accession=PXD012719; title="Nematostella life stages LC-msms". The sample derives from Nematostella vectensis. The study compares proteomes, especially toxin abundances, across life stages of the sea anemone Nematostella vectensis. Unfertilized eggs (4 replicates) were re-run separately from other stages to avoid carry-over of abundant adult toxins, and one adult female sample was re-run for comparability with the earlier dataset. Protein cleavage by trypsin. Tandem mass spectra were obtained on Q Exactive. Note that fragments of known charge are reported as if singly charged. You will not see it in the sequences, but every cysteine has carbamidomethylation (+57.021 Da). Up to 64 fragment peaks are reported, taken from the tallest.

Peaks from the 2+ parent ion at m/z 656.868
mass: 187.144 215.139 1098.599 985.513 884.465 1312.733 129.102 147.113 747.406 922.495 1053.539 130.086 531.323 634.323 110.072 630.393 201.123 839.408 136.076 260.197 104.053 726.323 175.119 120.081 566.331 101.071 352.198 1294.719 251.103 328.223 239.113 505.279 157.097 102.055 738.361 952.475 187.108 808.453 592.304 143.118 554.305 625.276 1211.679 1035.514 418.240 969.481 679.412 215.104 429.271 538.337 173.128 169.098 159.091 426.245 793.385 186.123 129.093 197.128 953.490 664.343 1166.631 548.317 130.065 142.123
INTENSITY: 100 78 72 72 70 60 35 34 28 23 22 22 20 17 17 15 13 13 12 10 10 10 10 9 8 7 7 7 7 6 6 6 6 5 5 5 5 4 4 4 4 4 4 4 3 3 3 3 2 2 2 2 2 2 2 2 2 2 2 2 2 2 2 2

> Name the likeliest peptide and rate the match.
TIITHIENMIK
Confidence: secure

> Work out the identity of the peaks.
m/z 102.06: imm E
m/z 104.05: imm M
m/z 110.07: imm H
m/z 129.10: y1-H2O
m/z 130.09: y1-NH3
m/z 147.11: y1
m/z 187.14: a2
m/z 197.13: b2-H2O
m/z 215.14: b2
m/z 239.11: int(TH)
m/z 260.20: y2
m/z 328.22: b3
m/z 352.20: int(ITH)
m/z 429.27: b4
m/z 505.28: y4
m/z 538.34: a5
m/z 548.32: b5-H2O
m/z 566.33: b5
m/z 634.32: y5
m/z 679.41: b6
m/z 747.41: y6
m/z 808.45: b7
m/z 884.47: y7
m/z 922.50: b8
m/z 985.51: y8
m/z 1053.54: b9
m/z 1098.60: y9
m/z 1166.63: b10
m/z 1211.68: y10
m/z 1312.73: precursor

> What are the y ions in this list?
y1, y2, y4, y5, y6, y7, y8, y9 and y10.

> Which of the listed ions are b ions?
b2, b3, b4, b5, b6, b7, b8, b9 and b10.